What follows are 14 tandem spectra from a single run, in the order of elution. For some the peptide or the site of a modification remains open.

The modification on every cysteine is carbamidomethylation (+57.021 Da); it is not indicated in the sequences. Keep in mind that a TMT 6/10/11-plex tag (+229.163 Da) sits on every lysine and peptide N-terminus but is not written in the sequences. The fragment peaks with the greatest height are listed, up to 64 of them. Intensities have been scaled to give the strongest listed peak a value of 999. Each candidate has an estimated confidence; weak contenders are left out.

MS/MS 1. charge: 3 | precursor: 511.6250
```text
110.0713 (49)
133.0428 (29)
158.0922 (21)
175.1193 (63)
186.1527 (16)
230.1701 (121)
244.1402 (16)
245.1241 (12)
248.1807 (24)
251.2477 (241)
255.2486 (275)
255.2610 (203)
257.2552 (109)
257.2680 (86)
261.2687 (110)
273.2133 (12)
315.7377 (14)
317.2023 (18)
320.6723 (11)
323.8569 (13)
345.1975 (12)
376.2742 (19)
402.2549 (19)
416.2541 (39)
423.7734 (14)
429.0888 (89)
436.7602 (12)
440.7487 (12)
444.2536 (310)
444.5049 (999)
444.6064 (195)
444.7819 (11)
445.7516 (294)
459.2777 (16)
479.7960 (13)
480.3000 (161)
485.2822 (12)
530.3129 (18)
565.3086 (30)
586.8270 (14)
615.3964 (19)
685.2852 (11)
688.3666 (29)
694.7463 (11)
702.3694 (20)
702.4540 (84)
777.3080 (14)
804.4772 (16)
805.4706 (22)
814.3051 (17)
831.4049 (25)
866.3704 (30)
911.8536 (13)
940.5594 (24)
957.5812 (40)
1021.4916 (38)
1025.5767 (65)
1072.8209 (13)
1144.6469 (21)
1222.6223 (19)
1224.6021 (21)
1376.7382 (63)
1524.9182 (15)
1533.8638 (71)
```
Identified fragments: 175.1193 = y1 +R, 565.3086 = y5, 702.3694 = y6 +H, 831.4049 = y7 +E, 702.4540 = b2 +KD, 416.2541 = b3^2+ +E, 1025.5767 = b5 +HG, 586.8270 = b6^2+ +F, 158.0922 = y1-17, 244.1402 = y2-18, 245.1241 = y2-17, 110.0713 = immonium H, 230.1701 = cleaved tag
Proposed sequence: KDEHGFVSR (prob. 90%)
Chemical formula: C62[13C]8H111N17[15N]2O19
Mass error: +1.2 ppm
From protein: Heat shock protein beta-1 (A0A3Q2E645)
Protein positions: 136-144
Organism: Cyprinodon variegatus
Order taken from the database: K1-D2, V7-S8

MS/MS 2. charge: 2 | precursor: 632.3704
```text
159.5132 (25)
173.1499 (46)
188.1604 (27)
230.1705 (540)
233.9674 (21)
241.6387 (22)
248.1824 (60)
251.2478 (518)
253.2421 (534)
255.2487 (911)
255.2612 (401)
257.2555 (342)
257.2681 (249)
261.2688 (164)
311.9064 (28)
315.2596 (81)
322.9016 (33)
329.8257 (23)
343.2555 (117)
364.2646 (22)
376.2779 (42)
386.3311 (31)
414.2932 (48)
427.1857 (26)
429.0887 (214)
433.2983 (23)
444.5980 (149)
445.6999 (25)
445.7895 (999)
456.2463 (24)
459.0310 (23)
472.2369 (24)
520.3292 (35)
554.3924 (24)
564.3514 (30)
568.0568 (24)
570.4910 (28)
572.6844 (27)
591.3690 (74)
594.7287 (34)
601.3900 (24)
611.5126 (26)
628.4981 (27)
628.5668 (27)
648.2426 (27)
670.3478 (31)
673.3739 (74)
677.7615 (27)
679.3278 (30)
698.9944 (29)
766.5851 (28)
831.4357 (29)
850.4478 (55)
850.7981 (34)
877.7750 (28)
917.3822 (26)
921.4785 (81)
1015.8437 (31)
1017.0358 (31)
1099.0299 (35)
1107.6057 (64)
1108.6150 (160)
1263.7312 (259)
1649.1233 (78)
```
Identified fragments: 376.2779 = y1 +K, 433.2983 = y2 +G, 520.3292 = y3 +S, 591.3690 = y4 +A, 850.4478 = y7 +SGD, 921.4785 = y8 +A, 343.2555 = b1 +L, 414.2932 = b2 +A, 673.3739 = b5 +SGD, 831.4357 = b7 +AS, 315.2596 = a1, 1263.7312 = parent, 230.1705 = cleaved tag
Proposed sequence: LASGDASGK (prob. 90%)
Chemical formula: C48[13C]8H96N12[15N]2O18
Mass error: +2.1 ppm
Order taken from the database: S3-D5

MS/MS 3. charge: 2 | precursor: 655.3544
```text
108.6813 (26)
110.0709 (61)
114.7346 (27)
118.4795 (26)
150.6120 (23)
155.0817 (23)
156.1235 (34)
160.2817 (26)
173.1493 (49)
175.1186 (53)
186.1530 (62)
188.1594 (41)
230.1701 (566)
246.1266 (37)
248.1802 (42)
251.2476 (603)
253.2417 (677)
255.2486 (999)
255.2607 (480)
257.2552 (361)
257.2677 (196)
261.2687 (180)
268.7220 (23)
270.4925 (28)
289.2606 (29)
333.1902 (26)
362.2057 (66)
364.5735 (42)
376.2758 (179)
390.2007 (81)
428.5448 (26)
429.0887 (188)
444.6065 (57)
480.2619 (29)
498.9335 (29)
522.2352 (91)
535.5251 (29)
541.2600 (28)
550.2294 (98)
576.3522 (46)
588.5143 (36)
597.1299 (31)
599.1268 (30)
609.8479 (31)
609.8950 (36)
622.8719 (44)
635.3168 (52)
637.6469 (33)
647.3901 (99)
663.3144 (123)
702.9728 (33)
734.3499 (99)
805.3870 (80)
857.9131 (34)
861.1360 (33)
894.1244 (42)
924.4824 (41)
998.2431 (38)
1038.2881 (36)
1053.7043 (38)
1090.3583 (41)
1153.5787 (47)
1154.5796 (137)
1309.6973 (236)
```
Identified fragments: 376.2758 = y1 +K, 576.3522 = y3 +AE, 647.3901 = y4 +A, 390.2007 = b1 +C, 550.2294 = b2 +C, 663.3144 = b3 +L, 734.3499 = b4 +A, 805.3870 = b5 +A, 362.2057 = a1, 522.2352 = a2, 635.3168 = a3, 1309.6973 = parent, 230.1701 = cleaved tag
Proposed sequence: CCLAAEK (prob. 90%)
Chemical formula: C49[13C]8H98N12[15N]2O16S2
Mass error: +0.5 ppm
Order taken from the database: none

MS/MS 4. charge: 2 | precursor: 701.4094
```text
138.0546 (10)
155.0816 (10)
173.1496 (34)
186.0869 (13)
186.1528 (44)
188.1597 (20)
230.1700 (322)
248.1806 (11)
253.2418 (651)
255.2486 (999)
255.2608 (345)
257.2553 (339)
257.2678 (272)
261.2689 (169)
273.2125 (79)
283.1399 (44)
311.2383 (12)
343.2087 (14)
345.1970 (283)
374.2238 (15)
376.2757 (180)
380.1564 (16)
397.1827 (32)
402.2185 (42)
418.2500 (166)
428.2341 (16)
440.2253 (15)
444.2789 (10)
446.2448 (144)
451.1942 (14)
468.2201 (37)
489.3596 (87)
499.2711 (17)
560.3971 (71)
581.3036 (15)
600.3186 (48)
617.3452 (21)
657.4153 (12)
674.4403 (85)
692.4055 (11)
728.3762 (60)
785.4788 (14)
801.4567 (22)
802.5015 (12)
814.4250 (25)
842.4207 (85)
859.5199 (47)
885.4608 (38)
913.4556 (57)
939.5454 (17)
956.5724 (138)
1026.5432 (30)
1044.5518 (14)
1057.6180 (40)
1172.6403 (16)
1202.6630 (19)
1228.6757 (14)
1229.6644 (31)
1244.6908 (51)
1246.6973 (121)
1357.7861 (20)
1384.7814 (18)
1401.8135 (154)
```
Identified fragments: 376.2757 = y1 +K, 489.3596 = y2 +L, 560.3971 = y3 +A, 674.4403 = y4 +N, 802.5015 = y5 +Q, 859.5199 = y6 +G, 956.5724 = y7 +P, 1057.6180 = y8 +T, 345.1970 = b1 +D, 446.2448 = b2 +T, 600.3186 = b4 +PG, 728.3762 = b5 +Q, 842.4207 = b6 +N, 913.4556 = b7 +A, 1026.5432 = b8 +L, 657.4153 = y4-17, 785.4788 = y5-17, 939.5454 = y7-17, 428.2341 = b2-18, 418.2500 = a2, 814.4250 = a6, 885.4608 = a7, 692.4055 = parent-18^2+, 1401.8135 = parent, 283.1399 = PGQ internal, 397.1827 = PGQN internal, 468.2201 = PGQNA internal, 581.3036 = PGQNAL internal, 230.1700 = cleaved tag
Proposed sequence: DTPGQNALK (prob. 99%)
Chemical formula: C55[13C]8H106N14[15N]2O19
Mass error: +0.9 ppm
From protein: Glutathione S-transferase rho (A0A3Q2E7J5)
Protein positions: 258-266
Organism: Cyprinodon variegatus
Order taken from the database: none

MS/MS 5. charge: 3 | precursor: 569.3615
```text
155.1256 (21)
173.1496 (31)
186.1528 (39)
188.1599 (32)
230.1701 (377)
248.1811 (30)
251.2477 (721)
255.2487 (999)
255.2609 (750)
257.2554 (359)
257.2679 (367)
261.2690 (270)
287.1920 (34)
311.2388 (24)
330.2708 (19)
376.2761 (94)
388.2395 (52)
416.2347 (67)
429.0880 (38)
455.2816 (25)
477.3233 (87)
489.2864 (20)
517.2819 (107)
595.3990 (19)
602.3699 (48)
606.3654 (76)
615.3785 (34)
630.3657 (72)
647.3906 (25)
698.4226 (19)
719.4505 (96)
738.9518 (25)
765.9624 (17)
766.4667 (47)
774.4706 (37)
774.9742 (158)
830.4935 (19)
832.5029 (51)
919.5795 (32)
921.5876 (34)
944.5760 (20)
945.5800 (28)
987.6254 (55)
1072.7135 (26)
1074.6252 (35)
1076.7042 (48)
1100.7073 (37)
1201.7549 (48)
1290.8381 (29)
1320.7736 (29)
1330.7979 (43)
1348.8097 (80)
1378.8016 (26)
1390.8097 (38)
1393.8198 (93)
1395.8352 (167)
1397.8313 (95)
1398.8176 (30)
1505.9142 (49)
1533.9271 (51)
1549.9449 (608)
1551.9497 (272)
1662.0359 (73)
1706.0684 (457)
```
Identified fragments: 376.2761 = y1 +K, 477.3233 = y2 +T, 606.3654 = y3 +E, 719.4505 = y4 +L, 1076.7042 = y5 +K, 595.3990 = y6^2+ +I, 1290.8381 = y7 +T, 287.1920 = b1 +G, 416.2347 = b2 +E, 517.2819 = b3 +T, 630.3657 = b4 +I, 987.6254 = b5 +K, 1100.7073 = b6 +L, 615.3785 = b7^2+ +E, 1330.7979 = b8 +T, 388.2395 = a2, 489.2864 = a3, 602.3699 = a4, 1072.7135 = a6, 1706.0684 = parent, 230.1701 = cleaved tag
Proposed sequence: GETIKLETK (prob. 90%)
Chemical formula: C68[13C]12H139N14[15N]3O22
Mass error: +1.9 ppm
From protein: ATP synthase peripheral stalk subunit OSCP, mitochondrial (A0A3Q2D994)
Protein positions: 165-173
Organism: Cyprinodon variegatus
Order taken from the database: none

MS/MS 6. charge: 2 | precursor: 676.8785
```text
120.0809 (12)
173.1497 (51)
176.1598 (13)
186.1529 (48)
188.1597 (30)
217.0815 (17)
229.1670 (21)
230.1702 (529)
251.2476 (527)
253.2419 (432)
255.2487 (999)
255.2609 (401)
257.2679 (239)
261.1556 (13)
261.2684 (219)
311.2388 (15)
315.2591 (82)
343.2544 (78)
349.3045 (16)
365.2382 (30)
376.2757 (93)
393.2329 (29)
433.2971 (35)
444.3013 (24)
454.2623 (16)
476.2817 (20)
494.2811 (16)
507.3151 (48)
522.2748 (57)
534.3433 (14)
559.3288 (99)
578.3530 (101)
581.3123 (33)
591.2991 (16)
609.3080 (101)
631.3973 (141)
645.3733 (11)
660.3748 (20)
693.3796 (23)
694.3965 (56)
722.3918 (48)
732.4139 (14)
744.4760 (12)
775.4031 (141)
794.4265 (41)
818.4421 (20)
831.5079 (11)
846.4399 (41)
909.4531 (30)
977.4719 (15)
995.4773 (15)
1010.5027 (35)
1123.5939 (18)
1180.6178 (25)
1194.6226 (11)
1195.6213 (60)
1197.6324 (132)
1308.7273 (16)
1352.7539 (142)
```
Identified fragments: 376.2757 = y1 +K, 507.3151 = y2 +M, 578.3530 = y3 +A, 693.3796 = y4 +D, 794.4265 = y5 +T, 909.4531 = y6 +D, 1010.5027 = y7 +T, 343.2544 = b1 +L, 444.3013 = b2 +T, 559.3288 = b3 +D, 660.3748 = b4 +T, 775.4031 = b5 +D, 846.4399 = b6 +A, 977.4719 = b7 +M, 315.2591 = a1, 818.4421 = a6, 1352.7539 = parent, 230.1702 = cleaved tag
Proposed sequence: LTDTDAMK (prob. 99%)
Chemical formula: C52[13C]8H103N11[15N]2O19S
Mass error: +0.1 ppm
Order taken from the database: none

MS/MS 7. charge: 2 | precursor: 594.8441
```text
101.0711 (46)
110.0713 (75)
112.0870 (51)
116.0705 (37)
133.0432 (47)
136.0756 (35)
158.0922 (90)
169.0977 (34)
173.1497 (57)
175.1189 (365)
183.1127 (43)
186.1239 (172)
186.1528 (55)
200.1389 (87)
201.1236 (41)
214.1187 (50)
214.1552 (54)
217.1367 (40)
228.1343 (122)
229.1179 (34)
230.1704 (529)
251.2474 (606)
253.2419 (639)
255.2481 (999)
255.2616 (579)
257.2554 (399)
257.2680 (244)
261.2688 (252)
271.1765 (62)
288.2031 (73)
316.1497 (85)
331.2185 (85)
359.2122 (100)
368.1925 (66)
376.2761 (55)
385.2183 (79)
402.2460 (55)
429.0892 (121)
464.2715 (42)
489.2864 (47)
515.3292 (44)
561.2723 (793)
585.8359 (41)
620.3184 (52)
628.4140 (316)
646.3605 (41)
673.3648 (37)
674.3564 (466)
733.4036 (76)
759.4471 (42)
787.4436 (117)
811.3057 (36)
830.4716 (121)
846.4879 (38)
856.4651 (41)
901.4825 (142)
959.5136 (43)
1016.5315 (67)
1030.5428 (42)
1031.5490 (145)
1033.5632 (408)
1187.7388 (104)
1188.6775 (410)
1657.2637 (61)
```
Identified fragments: 175.1189 = y1 +R, 288.2031 = y2 +L, 402.2460 = y3 +N, 515.3292 = y4 +L, 628.4140 = y5 +L, 830.4716 = y7 +SD, 359.2122 = b1 +E, 561.2723 = b3 +SD, 674.3564 = b4 +L, 787.4436 = b5 +L, 901.4825 = b6 +N, 158.0922 = y1-17, 271.1765 = y2-17, 385.2183 = y3-17, 331.2185 = a1, 646.3605 = a4, 759.4471 = a5, 585.8359 = parent-18^2+, 1188.6775 = parent, 316.1497 = SDL internal, 112.0870 = immonium R-17, 230.1704 = cleaved tag
Proposed sequence: ESDLLNLR (prob. 99%)
Chemical formula: C48[13C]4H90N13[15N]O17
Mass error: +2.0 ppm
From protein: Transketolase (A0A3Q2CQS2)
Protein positions: 94-101
Organism: Cyprinodon variegatus
Order taken from the database: S2-D3

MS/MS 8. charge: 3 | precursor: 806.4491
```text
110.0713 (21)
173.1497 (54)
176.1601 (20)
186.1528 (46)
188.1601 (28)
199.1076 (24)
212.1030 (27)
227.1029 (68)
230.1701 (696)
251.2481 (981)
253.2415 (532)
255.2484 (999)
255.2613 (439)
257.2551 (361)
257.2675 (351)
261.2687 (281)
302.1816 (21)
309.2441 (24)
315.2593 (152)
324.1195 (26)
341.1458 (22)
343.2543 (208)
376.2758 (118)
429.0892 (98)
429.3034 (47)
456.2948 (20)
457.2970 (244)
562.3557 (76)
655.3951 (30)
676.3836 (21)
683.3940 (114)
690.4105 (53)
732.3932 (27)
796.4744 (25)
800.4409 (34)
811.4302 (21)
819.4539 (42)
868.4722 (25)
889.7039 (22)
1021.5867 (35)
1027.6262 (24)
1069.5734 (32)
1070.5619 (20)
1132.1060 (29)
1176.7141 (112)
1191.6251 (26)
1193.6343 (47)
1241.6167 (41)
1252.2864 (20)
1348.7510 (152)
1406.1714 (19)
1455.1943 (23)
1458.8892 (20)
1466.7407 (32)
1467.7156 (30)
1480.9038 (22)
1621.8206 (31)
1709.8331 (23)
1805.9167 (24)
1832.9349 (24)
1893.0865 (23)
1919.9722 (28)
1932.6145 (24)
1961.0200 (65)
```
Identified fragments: 376.2758 = y1 +K, 562.3557 = y2 +W, 690.4105 = y3 +Q, 819.4539 = y4 +E, 1176.7141 = y5 +K, 1348.7510 = y7 +GD, 732.3932 = y8^2+ +D, 811.4302 = y10^2+ +GT, 1961.0200 = y13 +PEI, 343.2543 = b1 +L, 457.2970 = b2 +N, 683.3940 = b4 +PE, 796.4744 = b5 +I, 1069.5734 = b8 +GTD, 1241.6167 = b10 +GD, 315.2593 = a1, 429.3034 = a2, 655.3951 = a4, 800.4409 = parent-18^3+, 341.1458 = NPE internal, 230.1701 = cleaved tag
Proposed sequence: LNPEIGTDGDKEQWK (prob. 99%)
Chemical formula: C99[13C]12H176N23[15N]3O33
Mass error: +2.0 ppm
From protein: L-lactate dehydrogenase (A0A3Q2GQM8)
Protein positions: 215-229
Organism: Cyprinodon variegatus
Order taken from the database: P3-E4, G6-T7, G9-D10

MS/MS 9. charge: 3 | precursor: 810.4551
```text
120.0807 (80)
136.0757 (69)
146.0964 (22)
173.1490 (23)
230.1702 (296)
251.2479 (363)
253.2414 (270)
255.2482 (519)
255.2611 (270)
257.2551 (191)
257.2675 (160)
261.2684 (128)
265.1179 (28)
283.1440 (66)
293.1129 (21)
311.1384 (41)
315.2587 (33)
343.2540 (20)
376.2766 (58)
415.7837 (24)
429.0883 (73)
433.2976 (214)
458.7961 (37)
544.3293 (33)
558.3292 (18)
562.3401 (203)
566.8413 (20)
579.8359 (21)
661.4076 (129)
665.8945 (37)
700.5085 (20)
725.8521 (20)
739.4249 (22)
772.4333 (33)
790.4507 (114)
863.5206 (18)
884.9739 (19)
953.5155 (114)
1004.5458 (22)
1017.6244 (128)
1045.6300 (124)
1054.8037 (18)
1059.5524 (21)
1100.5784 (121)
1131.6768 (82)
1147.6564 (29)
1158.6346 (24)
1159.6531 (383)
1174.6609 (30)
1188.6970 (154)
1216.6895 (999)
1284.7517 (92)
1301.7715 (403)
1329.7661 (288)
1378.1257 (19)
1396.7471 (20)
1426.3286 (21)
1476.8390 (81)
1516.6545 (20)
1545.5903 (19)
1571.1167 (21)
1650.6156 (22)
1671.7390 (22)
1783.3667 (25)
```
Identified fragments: 376.2766 = y1 +K, 433.2976 = y2 +G, 562.3401 = y3 +E, 661.4076 = y4 +V, 790.4507 = y5 +E, 953.5155 = y6 +Y, 1100.5784 = y7 +F, 343.2540 = b1 +I, 700.5085 = b2 +K, 458.7961 = b4^2+ +ES, 1045.6300 = b5 +E, 1159.6531 = b6 +N, 1216.6895 = b7 +G, 1329.7661 = b8 +I, 1476.8390 = b9 +F, 884.9739 = b11^2+ +YE, 544.3293 = y3-18, 772.4333 = y5-18, 315.2587 = a1, 1131.6768 = a6, 1188.6970 = a7, 265.1179 = YE-28 internal, 283.1440 = FY-28 internal, 293.1129 = YE internal, 311.1384 = FY internal, 120.0807 = immonium F, 136.0757 = immonium Y, 230.1702 = cleaved tag
Proposed sequence: IKESENGIFYEVEGK (prob. 99%)
Chemical formula: C102[13C]12H180N21[15N]3O33
Mass error: -1.0 ppm
From protein: Translationally-controlled tumor protein homolog (A0A3Q2D464)
Protein positions: 20-34
Organism: Cyprinodon variegatus
Order taken from the database: E3-S4

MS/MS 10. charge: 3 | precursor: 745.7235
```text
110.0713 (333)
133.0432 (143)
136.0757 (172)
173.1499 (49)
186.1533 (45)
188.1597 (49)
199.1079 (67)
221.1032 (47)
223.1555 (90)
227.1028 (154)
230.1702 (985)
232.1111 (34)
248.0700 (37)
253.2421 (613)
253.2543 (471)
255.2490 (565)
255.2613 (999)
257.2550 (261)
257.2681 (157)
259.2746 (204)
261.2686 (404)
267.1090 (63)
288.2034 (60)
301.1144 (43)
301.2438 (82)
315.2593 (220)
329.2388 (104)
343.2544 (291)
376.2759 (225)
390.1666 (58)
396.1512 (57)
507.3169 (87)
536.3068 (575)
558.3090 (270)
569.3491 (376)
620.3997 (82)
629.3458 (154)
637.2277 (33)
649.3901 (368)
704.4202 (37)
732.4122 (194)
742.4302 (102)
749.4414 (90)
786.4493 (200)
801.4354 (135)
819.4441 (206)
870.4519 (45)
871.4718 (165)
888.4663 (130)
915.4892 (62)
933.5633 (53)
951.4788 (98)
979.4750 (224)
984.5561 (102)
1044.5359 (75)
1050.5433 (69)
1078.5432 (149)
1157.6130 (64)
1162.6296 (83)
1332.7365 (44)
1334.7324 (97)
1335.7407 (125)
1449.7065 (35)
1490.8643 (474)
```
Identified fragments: 376.2759 = y1 +K, 536.3068 = y2 +C, 649.3901 = y3 +I, 786.4493 = y4 +H, 915.4892 = y5 +E, 1044.5359 = y6 +E, 1157.6130 = y7 +L, 343.2544 = b1 +L, 569.3491 = b3 +PE, 732.4122 = b4 +Y, 819.4441 = b5 +S, 979.4750 = b6 +C, 1078.5432 = b7 +V, 1449.7065 = b10 +LEE, 801.4354 = b5-18, 315.2593 = a1, 704.4202 = a4, 951.4788 = a6, 1050.5433 = a7, 390.1666 = PEY internal, 396.1512 = EEH internal, 637.2277 = PEYSC internal, 110.0713 = immonium H, 133.0432 = immonium C(cam), 136.0757 = immonium Y, 230.1702 = cleaved tag
Proposed sequence: LPEYSCVLEEHICK (prob. 99%)
Chemical formula: C93[13C]8H161N21[15N]2O29S2
Mass error: +0.3 ppm
From protein: Cytochrome P450 1A (A0A3Q2CQH2)
Protein positions: 157-170
Organism: Cyprinodon variegatus
Order taken from the database: P2-E3

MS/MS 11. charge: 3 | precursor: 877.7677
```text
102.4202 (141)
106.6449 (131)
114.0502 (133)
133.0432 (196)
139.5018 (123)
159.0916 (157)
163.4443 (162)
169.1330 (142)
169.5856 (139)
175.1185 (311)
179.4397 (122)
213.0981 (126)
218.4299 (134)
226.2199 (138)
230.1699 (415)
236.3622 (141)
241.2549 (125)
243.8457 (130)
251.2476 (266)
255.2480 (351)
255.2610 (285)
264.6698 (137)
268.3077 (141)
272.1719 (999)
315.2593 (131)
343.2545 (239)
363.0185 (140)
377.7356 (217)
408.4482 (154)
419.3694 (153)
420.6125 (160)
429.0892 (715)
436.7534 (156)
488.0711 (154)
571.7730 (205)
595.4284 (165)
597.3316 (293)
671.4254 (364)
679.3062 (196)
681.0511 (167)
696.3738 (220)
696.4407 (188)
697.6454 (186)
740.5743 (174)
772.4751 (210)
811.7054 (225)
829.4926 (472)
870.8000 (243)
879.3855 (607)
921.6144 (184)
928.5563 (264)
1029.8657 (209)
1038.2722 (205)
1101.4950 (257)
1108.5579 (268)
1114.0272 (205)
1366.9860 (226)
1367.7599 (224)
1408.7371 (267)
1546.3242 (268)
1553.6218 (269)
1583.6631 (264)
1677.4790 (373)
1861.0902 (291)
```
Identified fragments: 175.1185 = y1 +R, 272.1719 = y2 +P, 597.3316 = y5 +EPV, 343.2545 = b1 +I, 671.4254 = b5, 772.4751 = b6 +T, 829.4926 = b7 +G, 928.5563 = b8 +V, 315.2593 = a1, 133.0432 = immonium C(cam), 159.0916 = immonium W, 230.1699 = cleaved tag
Proposed sequence: ILSGATGVCEVSQWDSDEPVPR (prob. 90%)
Chemical formula: C110[13C]4H180N29[15N]O39S
Mass error: -1.4 ppm
From protein: Glyoxylate reductase/hydroxypyruvate reductase (A0A3Q2E2E1)
Protein positions: 23-44
Organism: Cyprinodon variegatus
Order taken from the database: L2-A5, C9-D17, E18-V20

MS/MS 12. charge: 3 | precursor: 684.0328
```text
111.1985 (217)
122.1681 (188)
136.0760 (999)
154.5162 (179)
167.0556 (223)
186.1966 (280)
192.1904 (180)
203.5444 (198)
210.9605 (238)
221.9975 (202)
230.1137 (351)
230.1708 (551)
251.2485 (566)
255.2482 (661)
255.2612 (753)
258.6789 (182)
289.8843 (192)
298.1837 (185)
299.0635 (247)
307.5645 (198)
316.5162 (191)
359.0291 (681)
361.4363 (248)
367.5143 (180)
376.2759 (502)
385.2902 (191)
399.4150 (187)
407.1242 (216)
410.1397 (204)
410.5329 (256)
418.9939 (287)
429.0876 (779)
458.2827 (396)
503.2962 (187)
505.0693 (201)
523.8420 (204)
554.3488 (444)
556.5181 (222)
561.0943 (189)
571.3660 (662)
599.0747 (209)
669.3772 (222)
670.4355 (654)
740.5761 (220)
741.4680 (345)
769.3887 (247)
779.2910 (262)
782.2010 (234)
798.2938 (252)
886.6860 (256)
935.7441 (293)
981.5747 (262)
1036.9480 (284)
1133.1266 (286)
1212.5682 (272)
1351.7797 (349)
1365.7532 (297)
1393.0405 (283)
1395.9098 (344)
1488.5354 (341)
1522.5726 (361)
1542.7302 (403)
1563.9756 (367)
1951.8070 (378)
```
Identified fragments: 376.2759 = y1 +K, 769.3887 = y4 +DYD, 458.2827 = b2 +DL, 571.3660 = b3 +L, 670.4355 = b4 +V, 741.4680 = b5 +A, 136.0760 = immonium Y, 230.1708 = cleaved tag
Proposed sequence: DLLVAYYDVDYDK (prob. 99%)
Chemical formula: C90[13C]8H146N16[15N]2O29
Mass error: +2.6 ppm
Order taken from the database: D1-L2, Y6-V9, D10-D12

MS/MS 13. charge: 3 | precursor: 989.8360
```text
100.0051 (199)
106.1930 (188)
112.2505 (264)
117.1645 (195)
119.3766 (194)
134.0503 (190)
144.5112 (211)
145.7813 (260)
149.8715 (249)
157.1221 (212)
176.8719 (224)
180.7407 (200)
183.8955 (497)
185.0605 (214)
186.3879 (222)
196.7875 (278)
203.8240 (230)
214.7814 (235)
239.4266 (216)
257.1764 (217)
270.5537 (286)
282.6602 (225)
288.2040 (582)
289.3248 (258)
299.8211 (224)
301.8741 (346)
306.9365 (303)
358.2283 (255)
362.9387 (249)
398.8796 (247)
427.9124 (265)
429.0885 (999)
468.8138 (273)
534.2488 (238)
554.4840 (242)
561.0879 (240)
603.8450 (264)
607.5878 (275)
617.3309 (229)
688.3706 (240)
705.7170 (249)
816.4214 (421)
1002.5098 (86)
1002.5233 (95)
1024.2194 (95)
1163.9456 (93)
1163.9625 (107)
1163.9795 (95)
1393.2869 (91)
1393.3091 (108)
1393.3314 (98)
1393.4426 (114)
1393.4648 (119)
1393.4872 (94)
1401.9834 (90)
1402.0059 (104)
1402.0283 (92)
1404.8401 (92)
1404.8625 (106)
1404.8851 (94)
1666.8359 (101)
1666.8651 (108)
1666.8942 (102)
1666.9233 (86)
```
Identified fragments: 288.2040 = y2 +LR, 358.2283 = b1 +Q, 617.3309 = b3 +MQ, 688.3706 = b4 +A, 816.4214 = b5 +Q, 1002.5233 = b7 +VS
Proposed sequence: QMQAQVSPYTDNVVTTIAESTADLR (prob. 90%)
Chemical formula: C123[13C]4H208N33[15N]O45S
Mass error: +0.1 ppm
From protein: Apolipoprotein A-Ib (A0A3Q2D4Y7)
Protein positions: 79-103
Organism: Cyprinodon variegatus
Order taken from the database: M2-Q3, V6-S7, P8-D23, L24-R25

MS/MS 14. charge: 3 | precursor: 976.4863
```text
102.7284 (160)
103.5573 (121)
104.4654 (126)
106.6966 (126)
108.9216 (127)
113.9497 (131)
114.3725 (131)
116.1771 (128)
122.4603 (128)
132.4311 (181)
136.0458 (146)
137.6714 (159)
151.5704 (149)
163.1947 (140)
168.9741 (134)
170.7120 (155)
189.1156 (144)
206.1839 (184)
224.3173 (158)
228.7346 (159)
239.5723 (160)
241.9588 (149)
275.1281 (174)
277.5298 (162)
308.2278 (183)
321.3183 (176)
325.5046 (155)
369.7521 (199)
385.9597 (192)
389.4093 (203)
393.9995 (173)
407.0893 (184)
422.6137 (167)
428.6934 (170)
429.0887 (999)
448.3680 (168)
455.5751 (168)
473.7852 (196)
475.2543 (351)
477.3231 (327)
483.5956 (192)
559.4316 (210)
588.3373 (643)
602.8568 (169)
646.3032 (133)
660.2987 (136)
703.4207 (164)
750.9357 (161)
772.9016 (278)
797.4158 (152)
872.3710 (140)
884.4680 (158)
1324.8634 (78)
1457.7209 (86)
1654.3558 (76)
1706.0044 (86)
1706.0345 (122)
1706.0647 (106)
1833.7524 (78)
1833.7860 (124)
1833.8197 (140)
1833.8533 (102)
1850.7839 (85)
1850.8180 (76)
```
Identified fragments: 477.3231 = y2 +TK, 703.4207 = y4 +PE, 475.2543 = b2 +NM, 588.3373 = b3 +I
Proposed sequence: NMIPFDQMTIEDLNDAFPETK (prob. 60%)

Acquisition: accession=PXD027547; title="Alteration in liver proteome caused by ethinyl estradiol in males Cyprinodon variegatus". Sample organism: Cyprinodon variegatus. Recorded for this sample: run type: fraction series; material: liver; sex: male; TMT mix: 5 ethinyl estradiol 100 ng/L pools and 5 solvent control (DMSO) pools; time: 7 days exposure. Enzymatic digestion was performed using trypsin. Run on LTQ Orbitrap Elite.